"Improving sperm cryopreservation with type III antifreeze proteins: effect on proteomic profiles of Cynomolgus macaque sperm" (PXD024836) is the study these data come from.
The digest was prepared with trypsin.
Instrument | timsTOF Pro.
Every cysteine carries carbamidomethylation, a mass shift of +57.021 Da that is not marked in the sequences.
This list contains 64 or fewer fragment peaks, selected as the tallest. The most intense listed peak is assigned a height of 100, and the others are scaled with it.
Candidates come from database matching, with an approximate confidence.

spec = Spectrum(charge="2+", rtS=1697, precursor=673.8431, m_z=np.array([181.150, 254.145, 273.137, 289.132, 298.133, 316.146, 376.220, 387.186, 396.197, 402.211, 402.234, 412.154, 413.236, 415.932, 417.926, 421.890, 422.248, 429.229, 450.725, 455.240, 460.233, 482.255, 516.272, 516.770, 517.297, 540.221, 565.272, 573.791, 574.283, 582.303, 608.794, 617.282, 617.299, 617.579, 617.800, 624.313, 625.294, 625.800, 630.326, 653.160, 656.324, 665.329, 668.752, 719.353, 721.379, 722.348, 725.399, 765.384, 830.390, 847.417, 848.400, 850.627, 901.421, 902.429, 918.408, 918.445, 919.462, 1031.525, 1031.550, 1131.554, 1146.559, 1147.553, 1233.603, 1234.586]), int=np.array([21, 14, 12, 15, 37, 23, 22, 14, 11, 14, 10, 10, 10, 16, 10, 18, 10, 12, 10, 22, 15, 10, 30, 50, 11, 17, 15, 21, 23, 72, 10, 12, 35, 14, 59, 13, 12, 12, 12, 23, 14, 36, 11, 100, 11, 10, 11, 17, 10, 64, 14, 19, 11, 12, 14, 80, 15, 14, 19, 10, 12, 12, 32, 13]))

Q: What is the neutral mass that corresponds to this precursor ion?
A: The m/z less the proton mass (1.00728), all multiplied by 2, is 1345.672 Da.

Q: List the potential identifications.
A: ISDLAQHYLMR (99%)

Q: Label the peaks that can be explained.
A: {"289.132": "y2-NH3", "298.133": "b3-H2O", "316.146": "b3", "387.186": "int. SDLA", "402.211": "y3-NH3", "429.229": "b4", "482.255": "b5-H2O", "516.272": "y8²⁺", "565.272": "y4-NH3", "573.791": "y9²⁺", "582.303": "y4", "608.794": "y10-NH3²⁺", "617.299": "y10²⁺", "665.329": "prec-NH3²⁺", "719.353": "y5", "765.384": "b7", "830.390": "y6-NH3", "847.417": "y6", "901.421": "y7-NH3", "902.429": "y7-NH3 M+1", "918.445": "y7", "1031.550": "y8", "1146.559": "y9", "1147.553": "y9 M+1", "1233.603": "y10"}